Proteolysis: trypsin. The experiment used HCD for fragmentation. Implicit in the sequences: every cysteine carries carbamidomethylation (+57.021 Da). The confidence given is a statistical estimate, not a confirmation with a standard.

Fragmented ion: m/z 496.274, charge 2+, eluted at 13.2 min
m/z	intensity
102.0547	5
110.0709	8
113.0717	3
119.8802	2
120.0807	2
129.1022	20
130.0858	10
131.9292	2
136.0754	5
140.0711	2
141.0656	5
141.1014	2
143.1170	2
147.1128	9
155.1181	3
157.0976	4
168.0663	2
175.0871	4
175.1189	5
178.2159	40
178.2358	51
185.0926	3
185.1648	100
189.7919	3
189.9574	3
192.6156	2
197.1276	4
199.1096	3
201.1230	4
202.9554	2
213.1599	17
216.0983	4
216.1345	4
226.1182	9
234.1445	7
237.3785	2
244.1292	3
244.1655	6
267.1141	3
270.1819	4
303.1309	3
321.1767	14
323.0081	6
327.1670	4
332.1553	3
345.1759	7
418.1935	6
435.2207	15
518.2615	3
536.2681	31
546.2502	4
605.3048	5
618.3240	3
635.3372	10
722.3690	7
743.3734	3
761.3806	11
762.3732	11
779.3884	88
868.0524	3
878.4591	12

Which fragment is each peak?
129.1022 y1-H2O, 130.0858 y1-NH3, 147.1128 y1, 157.0976 internal VG, 185.1648 a2, 201.1230 internal VT, 213.1599 b2, 216.0983 internal TN, 216.1345 y2-H2O, 226.1182 internal VGS-H2O, 234.1445 y2, 244.1292 internal VGS, 270.1819 b3, 303.1309 internal TNS, 321.1767 y3, 345.1759 internal GSVT, 418.1935 y4-NH3, 435.2207 y4, 518.2615 y5-H2O, 536.2681 y5, 635.3372 y6, 722.3690 y7, 761.3806 y8-H2O, 779.3884 y8, 878.4591 y9

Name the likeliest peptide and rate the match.
LVGSVTNSSK
Reliability: 99%
Could also be: -

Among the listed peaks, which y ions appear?
y1, y2, y3, y4, y5, y6, y7, y8 and y9.

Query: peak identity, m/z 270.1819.
The signal at m/z 270.1819 corresponds to b3, namely the first 3 residues (LVG), charge 1+.

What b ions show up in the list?
b2 and b3.

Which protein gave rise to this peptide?
Mediator-associated protein 2 (At5g64680, F4KF27), residues 131 to 140 (shared; other genes: 1).